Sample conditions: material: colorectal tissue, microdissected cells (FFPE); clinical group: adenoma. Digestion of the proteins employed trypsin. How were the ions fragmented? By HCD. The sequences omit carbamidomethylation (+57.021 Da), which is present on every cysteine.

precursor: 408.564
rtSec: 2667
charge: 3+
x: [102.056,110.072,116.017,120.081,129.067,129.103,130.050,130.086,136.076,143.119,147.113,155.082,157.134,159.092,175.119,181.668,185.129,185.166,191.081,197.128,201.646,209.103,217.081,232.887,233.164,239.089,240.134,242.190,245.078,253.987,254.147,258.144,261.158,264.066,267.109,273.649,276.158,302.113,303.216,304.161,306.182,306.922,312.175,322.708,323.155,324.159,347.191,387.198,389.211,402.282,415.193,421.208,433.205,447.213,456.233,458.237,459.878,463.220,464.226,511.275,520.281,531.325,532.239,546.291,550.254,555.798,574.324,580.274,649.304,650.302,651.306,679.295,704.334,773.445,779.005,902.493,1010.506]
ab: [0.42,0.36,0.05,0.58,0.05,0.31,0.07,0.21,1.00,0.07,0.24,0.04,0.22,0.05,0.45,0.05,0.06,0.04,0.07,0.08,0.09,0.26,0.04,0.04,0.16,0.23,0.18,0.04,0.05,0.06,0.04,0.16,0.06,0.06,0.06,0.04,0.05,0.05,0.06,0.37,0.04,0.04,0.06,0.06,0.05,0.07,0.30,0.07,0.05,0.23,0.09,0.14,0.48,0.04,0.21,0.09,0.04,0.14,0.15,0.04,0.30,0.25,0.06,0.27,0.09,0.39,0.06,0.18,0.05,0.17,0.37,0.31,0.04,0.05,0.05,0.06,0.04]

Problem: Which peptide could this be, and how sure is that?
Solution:
1. LAHEELEVRK: 99%

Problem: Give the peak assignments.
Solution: 147.113 (y1), 303.216 (y2), 402.282 (y3), 201.646 (y3++), 531.325 (y4), 322.708 (y5++), 773.445 (y6), 902.493 (y7), 520.281 (y8++), 347.191 (y8+++), 555.798 (y9++), 185.129 (b2), 580.274 (b5), 129.103 (y1-H2O), 130.086 (y1-NH3), 511.275 (y8-H2O++), 157.134 (a2), 102.056 (immonium E), 110.072 (immonium H)